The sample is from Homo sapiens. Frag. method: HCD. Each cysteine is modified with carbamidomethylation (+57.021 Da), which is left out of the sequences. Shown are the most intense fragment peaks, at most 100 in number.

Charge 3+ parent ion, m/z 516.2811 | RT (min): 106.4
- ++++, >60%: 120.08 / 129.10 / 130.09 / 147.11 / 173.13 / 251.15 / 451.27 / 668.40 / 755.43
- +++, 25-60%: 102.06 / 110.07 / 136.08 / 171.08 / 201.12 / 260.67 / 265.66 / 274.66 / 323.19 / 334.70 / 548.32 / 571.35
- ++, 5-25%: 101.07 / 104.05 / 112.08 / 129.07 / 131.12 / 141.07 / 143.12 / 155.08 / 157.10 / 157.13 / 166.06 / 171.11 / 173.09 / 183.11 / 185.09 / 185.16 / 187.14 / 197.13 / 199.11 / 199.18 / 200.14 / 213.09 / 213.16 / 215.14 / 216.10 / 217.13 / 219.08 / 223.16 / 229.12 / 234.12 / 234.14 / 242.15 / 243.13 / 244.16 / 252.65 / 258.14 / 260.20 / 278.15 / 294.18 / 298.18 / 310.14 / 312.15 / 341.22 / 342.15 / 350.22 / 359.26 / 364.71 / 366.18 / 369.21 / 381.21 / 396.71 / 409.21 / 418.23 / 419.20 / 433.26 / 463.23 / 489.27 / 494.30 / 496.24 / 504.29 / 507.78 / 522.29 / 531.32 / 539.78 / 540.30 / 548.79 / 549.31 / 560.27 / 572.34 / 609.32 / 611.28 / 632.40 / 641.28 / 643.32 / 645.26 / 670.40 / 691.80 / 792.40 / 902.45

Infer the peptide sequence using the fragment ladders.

Taking the precursor at m/z 516.2811 with its charge of 3+, we get a neutral mass of 1545.821 Da.

y ladder (C-terminus first), start = water + proton (19.018):
y1 147.11: +128.09 = K
y2 260.20: +113.09 = L/I
y3 359.26: +99.06 = V
y5 571.35: +212.09 = possibly D + P
y6 668.40: +97.05 = P
y7 755.43: +87.03 = S
y8 902.45: +147.02 = M(+15.99)
Spacing between the final y ion and MH+: 644.38 = a stretch of undetermined residues

From the N-terminus, the b series, with one proton (1.007) as its origin:
b2 251.15: +250.14 = possibly H + L/I
b3 350.22: +99.07 = V
b4 451.27: +101.05 = T
b5 548.32: +97.05 = P
b7 792.40: +244.08 = possibly D + E, or M(+15.99) + P

Across the two ladders, b 548.32 to the complement of y 902.45: 97.07 = P

These singly charged ions give only part of the sequence: <gap 250.14>VTPPM(ox)SP<gap 212.09>VLK. Leu and Ile weigh the same, so both are written L.

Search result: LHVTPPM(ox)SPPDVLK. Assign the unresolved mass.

LH accounts for the 250.14 gap (calc. 250.143).
PD accounts for the 212.09 gap (calc. 212.080).
The whole peptide comes to 1545.823 Da, against 1545.821 measured.

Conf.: secure, 99%
Ion assignments: 147.11 is y1 | 260.20 is y2 | 359.26 is y3 | 571.35 is y5 | 668.40 is y6 | 334.70 is y6^2+ | 755.43 is y7 | 902.45 is y8 | 548.79 is y10^2+ | 251.15 is b2 | 350.22 is b3 | 451.27 is b4 | 548.32 is b5 | 274.66 is b5^2+ | 323.19 is b6^2+ | 792.40 is b7 | 396.71 is b7^2+ | 129.10 is y1-H2O | 130.09 is y1-NH3 | 369.21 is y7-H2O^2+ | 539.78 is y10-H2O^2+ | 433.26 is b4-H2O | 217.13 is b4-H2O^2+ | 265.66 is b5-H2O^2+ | 223.16 is a2 | 157.10 is int SP-CO | 171.11 is int TP-CO | 173.13 is int VT-CO | 183.11 is int VT-H2O | 185.09 is int SP | 185.16 is int VL-CO | 199.11 is int TP | 201.12 is int VT | 213.09 is int PD | 213.16 is int VL | 298.18 is int VTP | 310.14 is int PPD | 312.15 is int PDV | 342.15 is int PPM(ox) | 409.21 is int PPDV | 522.29 is int PPDVL | 104.05 is Imm-M | 110.07 is Imm-H